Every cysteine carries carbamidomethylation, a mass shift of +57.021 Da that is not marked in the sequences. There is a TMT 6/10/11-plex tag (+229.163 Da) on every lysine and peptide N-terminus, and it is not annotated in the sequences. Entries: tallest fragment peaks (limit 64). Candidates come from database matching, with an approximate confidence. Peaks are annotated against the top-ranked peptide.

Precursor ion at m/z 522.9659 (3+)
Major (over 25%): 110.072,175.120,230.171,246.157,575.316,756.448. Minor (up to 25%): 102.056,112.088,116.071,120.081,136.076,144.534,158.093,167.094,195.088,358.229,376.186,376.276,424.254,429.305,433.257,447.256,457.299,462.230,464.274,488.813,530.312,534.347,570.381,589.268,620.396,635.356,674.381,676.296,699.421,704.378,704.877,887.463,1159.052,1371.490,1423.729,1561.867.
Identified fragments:
ion	m/z
y1	175.120
y2	246.157
y4	462.230
y5	575.316
y6	674.381
b1	358.229
b2	457.299
b3	570.381
b4	699.421
b5	756.448
b6++	447.256
y1-NH3	158.093
a2	429.305
internal GH-CO	167.094
internal GH	195.088
Imm-E	102.056
Imm-H	110.072
Imm-R-NH3	112.088
intact tag	230.171
Matches:
  QVLEGHVLSEAR 0.99
Monoisotopic mass: 1565.8728 Da
Matched intensity: 71%
Cleavages seen: 10 of 11
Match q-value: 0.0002
Species: Homo sapiens

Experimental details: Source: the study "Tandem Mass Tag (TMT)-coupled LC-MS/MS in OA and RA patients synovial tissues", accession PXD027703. The sample analysed here came from Homo sapiens. Proteins were digested with trypsin. Run on Q Exactive, fragmented with HCD.